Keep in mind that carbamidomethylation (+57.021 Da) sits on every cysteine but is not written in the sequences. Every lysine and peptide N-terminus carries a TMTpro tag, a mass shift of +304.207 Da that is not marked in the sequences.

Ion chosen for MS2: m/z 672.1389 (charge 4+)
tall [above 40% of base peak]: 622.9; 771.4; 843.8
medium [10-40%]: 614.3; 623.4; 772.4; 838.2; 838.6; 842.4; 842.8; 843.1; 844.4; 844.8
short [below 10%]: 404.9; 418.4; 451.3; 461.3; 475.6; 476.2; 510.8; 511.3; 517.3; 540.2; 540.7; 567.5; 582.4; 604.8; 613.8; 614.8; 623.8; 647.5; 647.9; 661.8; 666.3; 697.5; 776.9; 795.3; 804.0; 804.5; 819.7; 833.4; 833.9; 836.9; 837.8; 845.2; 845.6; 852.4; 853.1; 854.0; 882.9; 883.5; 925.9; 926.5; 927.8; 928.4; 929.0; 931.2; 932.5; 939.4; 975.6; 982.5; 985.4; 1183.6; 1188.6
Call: KAIVICPTDEDLKDR
Confidence in the match: 0.90
Modified residues: only the fixed ones
Calculated monoisotopic mass: 2684.5353 Da
Error: -3.3 ppm
Cleavages seen: 3 of 14
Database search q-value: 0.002
Protein match: Heterogeneous nuclear ribonucleoprotein U-like protein 1 (HNRNPUL1, Q9BUJ2)
Organism: Homo sapiens
Observed mass: 2684.526 Da
Order taken from the database: K1-I3, V4-I5, C6-D14
Annotation: y10^2 (776.9), b14^3 (838.2), y12^2 (882.9)

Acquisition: Species of origin: Homo sapiens. OOPS (AGPC phase partition) interfaces and inputs solubilised in RapiGest, reduced, alkylated, trypsin digested, TMTpro labelled, high-pH reverse-phase fractionated; nano-LC C18 on Orbitrap Eclipse, DDA with TMT MS2/MS3. The sample: material: cultured cells; mixed conditions: mesothelioma patient-derived cell lines 7T, 8T, 13T and healthy primary control cells. Proteolytic enzyme: trypsin. The peptide ions were fragmented by CID. Fragment m/z values are accurate only to about 0.5.